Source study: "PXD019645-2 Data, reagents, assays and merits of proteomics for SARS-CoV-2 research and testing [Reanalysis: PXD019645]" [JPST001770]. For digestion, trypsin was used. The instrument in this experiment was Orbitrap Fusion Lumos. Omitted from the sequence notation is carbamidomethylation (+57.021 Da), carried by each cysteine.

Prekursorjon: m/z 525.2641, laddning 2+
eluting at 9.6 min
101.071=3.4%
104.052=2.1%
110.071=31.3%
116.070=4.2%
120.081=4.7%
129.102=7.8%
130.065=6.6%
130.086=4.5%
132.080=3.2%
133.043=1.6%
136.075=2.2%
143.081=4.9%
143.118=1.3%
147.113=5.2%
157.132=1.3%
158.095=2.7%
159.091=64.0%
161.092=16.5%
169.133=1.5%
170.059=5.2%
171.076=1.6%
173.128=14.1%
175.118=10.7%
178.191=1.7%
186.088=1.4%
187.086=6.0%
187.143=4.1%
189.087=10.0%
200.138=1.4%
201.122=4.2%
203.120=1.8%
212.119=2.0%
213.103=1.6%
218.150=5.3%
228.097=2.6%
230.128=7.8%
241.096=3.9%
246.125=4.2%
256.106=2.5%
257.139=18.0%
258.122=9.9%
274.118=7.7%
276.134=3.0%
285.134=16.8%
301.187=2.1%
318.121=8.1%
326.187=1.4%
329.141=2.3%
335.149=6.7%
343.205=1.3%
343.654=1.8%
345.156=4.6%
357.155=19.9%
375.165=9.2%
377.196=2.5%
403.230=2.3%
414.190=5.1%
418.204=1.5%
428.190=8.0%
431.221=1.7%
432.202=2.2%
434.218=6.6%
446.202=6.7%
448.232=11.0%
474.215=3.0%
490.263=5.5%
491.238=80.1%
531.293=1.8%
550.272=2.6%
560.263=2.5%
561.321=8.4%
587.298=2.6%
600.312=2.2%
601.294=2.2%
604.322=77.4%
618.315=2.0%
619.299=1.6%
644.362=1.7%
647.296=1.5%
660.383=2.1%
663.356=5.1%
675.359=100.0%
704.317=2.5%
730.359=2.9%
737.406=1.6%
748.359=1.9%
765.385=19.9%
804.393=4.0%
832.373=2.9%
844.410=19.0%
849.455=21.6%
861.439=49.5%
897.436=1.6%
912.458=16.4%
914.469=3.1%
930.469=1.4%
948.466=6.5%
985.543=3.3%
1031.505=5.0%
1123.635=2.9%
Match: TSWALGVCR (almost certain)
Modified residues: only the fixed ones
Explained intensity: 62%
Assigned peaks:
133.043 → Imm-C(cam)
158.095 → y1-17
159.091 → Imm-W
161.092 → a2
171.076 → b2-18
175.118 → y1
189.087 → b2
230.128 → internal WA-28
246.125 → y4(2+)
256.106 → internal SW-18
258.122 → internal WA
274.118 → internal SW
318.121 → y2-17
335.149 → y2
345.156 → internal SWA
357.155 → b3-18
375.165 → b3
428.190 → b4-18
431.221 → y7(2+)
434.218 → y3
446.202 → b4
474.215 → y4-17
491.238 → y4
587.298 → y5-17
604.322 → y5
675.359 → y6
844.410 → y7-17
861.439 → y7
948.466 → y8